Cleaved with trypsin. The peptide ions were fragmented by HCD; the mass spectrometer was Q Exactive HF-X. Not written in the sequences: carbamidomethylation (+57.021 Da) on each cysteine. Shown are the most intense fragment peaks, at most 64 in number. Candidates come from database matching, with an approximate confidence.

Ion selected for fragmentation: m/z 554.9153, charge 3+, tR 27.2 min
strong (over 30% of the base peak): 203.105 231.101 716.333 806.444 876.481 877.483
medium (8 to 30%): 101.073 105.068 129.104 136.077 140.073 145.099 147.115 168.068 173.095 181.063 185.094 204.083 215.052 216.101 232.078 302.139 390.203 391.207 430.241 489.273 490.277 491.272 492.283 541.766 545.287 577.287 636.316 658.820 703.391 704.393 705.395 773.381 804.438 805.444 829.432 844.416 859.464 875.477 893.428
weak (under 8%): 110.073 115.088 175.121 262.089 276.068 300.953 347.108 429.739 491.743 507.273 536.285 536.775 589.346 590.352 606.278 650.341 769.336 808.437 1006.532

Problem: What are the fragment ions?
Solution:
  175.12 y1 +R
  507.27 y4 +GQF
  636.32 y5 +E
  773.38 y6 +H
  844.42 y7 +A
  541.77 y9(2+) +TH
  577.29 y10(2+) +A
  658.82 y11(2+) +Y
  716.33 y12(2+) +D
  232.08 b2 +AC
  347.11 b3 +D
  204.08 a2
  101.07 Imm-Q
  110.07 Imm-H
  136.08 Imm-Y

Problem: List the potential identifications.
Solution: ACDYATHAHEGQFR
Assignment confidence: 99%
Other contenders: nothing close

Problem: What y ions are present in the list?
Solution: y1, y4, y5, y6, y7, y9, y10, y11 and y12.